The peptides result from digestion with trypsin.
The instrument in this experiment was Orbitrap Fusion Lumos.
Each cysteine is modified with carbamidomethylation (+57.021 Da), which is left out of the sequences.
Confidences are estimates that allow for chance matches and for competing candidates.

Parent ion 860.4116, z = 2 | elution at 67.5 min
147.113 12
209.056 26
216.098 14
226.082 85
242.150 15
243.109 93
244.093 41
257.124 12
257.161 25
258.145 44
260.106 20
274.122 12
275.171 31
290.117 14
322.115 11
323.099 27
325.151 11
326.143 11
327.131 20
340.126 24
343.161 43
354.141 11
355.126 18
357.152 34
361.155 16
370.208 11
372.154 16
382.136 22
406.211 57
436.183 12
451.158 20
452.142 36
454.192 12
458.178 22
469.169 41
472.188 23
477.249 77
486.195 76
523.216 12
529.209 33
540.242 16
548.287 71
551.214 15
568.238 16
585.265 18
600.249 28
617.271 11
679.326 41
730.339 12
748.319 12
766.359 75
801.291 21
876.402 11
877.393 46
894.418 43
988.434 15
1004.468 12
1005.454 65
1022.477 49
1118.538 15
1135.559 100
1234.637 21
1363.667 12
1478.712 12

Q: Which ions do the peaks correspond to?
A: 147.113 is y1 +K, 275.171 is y2 +Q, 406.211 is y3 +M, 477.249 is y4 +A, 548.287 is y5 +A, 679.326 is y6 +M, 766.359 is y7 +S, 894.418 is y8 +Q, 1022.477 is y9 +Q, 1135.559 is y10 +L, 1234.637 is y11 +V, 1363.667 is y12 +E, 243.109 is b2 +NQ, 357.152 is b3 +N, 486.195 is b4 +E, 585.265 is b5 +V, 257.161 is y2-H2O, 258.145 is y2-NH3, 876.402 is y8-H2O, 877.393 is y8-NH3, 1004.468 is y9-H2O, 1005.454 is y9-NH3, 1118.538 is y10-NH3, 226.082 is b2-NH3, 340.126 is b3-NH3, 469.169 is b4-NH3, 568.238 is b5-NH3, 216.098 is int. QS, 242.150 is int. LQ, 244.093 is int. NE, 257.124 is int. QQ, 260.106 is int. MQ, 274.122 is int. MAA, 290.117 is int. SMA, 325.151 is int. NEV-H2O, 343.161 is int. NEV, 354.141 is int. QNE-H2O, 361.155 is int. SMAA, 370.208 is int. LQQ, 372.154 is int. QNE

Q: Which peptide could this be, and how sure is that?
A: NQNEVLQQSMAAMQK
P(correct): 0.99
Alternative assignments: none found

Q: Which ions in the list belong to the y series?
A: y1, y2, y3, y4, y5, y6, y7, y8, y9, y10, y11 and y12.